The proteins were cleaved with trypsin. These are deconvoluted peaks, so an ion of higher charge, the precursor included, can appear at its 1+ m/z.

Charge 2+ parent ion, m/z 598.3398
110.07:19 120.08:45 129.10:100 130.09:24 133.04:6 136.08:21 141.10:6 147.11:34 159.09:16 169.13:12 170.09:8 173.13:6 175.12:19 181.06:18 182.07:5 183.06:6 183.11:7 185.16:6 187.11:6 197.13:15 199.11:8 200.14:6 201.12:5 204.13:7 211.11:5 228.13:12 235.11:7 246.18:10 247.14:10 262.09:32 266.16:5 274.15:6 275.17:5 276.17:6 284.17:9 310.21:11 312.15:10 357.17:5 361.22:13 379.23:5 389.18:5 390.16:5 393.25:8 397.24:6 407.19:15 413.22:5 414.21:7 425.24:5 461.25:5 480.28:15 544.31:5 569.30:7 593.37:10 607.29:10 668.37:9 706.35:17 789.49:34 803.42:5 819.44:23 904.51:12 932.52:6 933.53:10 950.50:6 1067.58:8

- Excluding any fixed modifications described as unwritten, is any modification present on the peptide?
  Modifications to report: none.

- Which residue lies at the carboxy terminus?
  Residue: lysine (K).

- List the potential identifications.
  KYDPVLSFVK
Estimated probability: 0.99

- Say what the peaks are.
  120.08  immonium F
129.10  y1-18
130.09  y1-17
136.08  immonium Y
147.11  y1
246.18  y2
274.15  b2-18
310.21  internal PVL
312.15  internal DPV
389.18  b3-18
390.16  b3-17
393.25  y3
397.24  internal PVLS
407.19  b3
425.24  internal DPVL
480.28  y4
544.31  internal PVLSF
593.37  y5
789.49  y7
803.42  b7
904.51  y8
950.50  b8
1067.58  y9

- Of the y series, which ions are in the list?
  y1, y2, y3, y4, y5, y7, y8 and y9.

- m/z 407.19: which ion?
  The ion observed at m/z 407.19 is b3. It represents the first 3 residues (KYD), charge 1+.

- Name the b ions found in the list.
  b3, b7 and b8.